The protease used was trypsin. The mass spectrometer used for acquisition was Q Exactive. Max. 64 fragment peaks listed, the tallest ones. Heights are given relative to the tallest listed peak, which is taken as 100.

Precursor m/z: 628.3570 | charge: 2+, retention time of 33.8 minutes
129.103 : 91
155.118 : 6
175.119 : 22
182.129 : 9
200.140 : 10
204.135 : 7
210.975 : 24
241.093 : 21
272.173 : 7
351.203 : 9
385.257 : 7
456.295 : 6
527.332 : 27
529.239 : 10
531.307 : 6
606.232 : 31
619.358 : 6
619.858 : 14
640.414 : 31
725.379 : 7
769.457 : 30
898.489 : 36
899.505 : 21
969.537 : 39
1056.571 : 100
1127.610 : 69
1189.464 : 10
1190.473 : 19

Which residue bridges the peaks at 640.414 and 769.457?
Delta = 129.043; match: glutamate (E) (residue mass 129.043).

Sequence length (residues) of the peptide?
Residues: 12.

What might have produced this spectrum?
KASAEEIAALPR (very high, 99%)

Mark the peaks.
1056.571 [y10]; 1127.610 [y11]; 969.537 [y9]; 640.414 [y6]; 769.457 [y7]; 527.332 [y5]; 175.119 [y1]; 200.140 [b2]; 182.129 [b2-H2O]; 272.173 [y2]; 385.257 [y3]; 456.295 [y4]

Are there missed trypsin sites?
Yes, 1: after K1.

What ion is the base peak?
You are looking at y10 at m/z 1056.571, which corresponds to the last 10 residues (SAEEIAALPR), charge 1+.

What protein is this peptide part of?
Copper-containing nitrite reductase (BruAb2_0919, Q576X9), residues 39 to 50.